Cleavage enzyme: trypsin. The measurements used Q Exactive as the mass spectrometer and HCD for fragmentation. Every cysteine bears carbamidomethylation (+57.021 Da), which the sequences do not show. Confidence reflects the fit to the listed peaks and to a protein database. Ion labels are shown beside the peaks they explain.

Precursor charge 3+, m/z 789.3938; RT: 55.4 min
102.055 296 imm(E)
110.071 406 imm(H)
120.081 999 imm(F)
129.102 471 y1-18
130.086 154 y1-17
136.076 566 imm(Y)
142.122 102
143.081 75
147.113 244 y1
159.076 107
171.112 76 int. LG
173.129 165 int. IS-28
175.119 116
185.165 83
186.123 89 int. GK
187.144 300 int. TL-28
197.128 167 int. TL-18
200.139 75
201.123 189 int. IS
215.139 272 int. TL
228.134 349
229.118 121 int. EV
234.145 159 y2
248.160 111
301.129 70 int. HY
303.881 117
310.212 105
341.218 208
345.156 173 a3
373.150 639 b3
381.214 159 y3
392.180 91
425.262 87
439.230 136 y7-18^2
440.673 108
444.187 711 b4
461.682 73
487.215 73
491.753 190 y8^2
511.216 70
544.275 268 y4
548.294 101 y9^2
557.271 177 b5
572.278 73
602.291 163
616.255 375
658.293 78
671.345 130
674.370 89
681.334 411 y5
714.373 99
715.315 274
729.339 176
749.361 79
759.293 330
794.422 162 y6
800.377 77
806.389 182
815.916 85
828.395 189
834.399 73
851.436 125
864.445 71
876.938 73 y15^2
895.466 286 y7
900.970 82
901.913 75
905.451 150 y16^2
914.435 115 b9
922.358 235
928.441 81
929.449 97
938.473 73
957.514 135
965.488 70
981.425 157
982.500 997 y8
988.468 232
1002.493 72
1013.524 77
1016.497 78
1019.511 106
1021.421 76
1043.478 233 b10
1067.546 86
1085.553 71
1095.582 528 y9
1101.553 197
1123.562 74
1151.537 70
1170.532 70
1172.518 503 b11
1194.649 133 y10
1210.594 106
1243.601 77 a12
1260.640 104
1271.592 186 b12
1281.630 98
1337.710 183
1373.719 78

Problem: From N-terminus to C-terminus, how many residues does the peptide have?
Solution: The peptide is 21 residues long.

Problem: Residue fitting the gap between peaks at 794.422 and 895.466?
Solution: Difference 101.044, in line with threonine (T) (residue mass 101.048).

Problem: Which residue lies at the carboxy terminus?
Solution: The residue is lysine (K).

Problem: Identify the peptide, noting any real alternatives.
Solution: [-17.0265]-QNFALGKGDEEVISTLHYFSK 99%

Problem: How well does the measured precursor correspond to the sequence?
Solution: The calculated value is m/z 789.3936, and the resulting error is +0.2 ppm.